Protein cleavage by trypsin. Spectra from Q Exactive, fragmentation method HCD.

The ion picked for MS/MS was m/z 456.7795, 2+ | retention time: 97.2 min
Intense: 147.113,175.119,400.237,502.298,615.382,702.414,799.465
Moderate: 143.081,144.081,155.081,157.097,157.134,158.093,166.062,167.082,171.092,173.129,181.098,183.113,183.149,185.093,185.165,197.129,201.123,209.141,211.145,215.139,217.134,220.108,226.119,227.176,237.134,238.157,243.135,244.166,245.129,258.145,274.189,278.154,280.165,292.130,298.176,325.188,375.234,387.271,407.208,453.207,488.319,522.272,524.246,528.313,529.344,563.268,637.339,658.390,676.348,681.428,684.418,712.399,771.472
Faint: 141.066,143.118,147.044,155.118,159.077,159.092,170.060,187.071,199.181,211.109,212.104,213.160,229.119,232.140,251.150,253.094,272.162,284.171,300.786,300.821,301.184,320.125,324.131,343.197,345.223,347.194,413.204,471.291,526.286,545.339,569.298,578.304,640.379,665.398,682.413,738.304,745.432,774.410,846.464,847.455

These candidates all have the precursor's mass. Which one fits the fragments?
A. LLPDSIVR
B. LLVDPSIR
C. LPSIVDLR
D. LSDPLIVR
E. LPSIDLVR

The peptide is LPSIDLVR (E).

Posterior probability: 0.99
Assignments: 158.093: y(1)-NH3, 175.119: y(1), 183.149: a(2), 211.145: b(2), 274.189: y(2), 280.165: b(3)-H2O, 298.176: b(3), 343.197: y(6)-NH3++, 387.271: y(3), 400.237: y(7)++, 413.204: int. PSID, 502.298: y(4), 526.286: b(5), 615.382: y(5), 702.414: y(6), 799.465: y(7)